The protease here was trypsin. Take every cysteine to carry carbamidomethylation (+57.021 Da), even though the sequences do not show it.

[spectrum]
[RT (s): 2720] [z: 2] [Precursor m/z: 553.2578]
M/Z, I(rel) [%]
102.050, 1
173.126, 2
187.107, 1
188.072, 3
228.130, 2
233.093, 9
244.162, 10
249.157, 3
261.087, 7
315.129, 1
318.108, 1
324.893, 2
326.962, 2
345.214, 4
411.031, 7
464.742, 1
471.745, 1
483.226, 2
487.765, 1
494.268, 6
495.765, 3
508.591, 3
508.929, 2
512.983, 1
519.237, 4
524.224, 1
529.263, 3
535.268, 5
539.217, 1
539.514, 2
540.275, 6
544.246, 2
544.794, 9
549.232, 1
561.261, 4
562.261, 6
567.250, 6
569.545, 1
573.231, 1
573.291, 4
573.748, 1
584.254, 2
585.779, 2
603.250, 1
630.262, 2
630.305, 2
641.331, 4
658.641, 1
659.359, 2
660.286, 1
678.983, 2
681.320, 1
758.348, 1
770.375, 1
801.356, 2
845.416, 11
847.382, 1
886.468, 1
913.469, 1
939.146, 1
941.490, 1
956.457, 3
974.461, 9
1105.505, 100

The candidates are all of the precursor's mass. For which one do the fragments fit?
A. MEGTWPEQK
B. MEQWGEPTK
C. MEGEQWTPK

MEGEQWTPK, option C.

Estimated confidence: strong, 90%
Assignments: a2 (233.093), y2 (244.162), b2 (261.087), internal-GEQ (315.129), b3 (318.108), y3 (345.214), p-H2O^2+ (544.246), y5-H2O (641.331), y5 (659.359), y6-H2O (770.375), y7 (845.416), y8-H2O (956.457), y8 (974.461), p (1105.505)